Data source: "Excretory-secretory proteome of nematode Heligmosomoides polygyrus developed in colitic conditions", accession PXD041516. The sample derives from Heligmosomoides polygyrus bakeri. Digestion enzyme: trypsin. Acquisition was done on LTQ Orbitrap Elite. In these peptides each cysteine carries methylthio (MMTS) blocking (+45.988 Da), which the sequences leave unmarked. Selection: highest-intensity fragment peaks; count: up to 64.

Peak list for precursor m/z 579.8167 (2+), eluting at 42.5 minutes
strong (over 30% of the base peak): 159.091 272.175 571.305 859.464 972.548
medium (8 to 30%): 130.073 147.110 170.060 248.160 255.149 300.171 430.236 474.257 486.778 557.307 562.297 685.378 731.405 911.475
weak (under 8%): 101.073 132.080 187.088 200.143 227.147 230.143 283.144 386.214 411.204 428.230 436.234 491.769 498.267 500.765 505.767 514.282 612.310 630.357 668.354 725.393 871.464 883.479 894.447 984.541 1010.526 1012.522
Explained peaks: 571.305 [p-NH3^2], 859.464 [y7], 272.175 [a2], 159.091 [immonium W], 972.548 [y8], 731.405 [y6], 248.160 [y2], 486.778 [y8^2], 300.171 [b2], 911.475 [b7], 430.236 [y7^2], 147.110 [y1], 474.257 [y4], 685.378 [b5], 1012.522 [b8], 630.357 [y5], 428.230 [b3], 894.447 [b7-NH3], 883.479 [a7], 411.204 [b3-NH3], 386.214 [int QTR], 668.354 [b5-NH3]
Interpretation: WLQTRPETK, 99%
Molecular formula: C52H83N15O15
Theoretical neutral mass: 1157.6193 Da
Precursor mass error: -0.4 ppm
Matched intensity: 82%
Bond coverage: 7 of 8
Measured neutral mass: 1157.619 Da
Residues the ladder does not order: P6-E7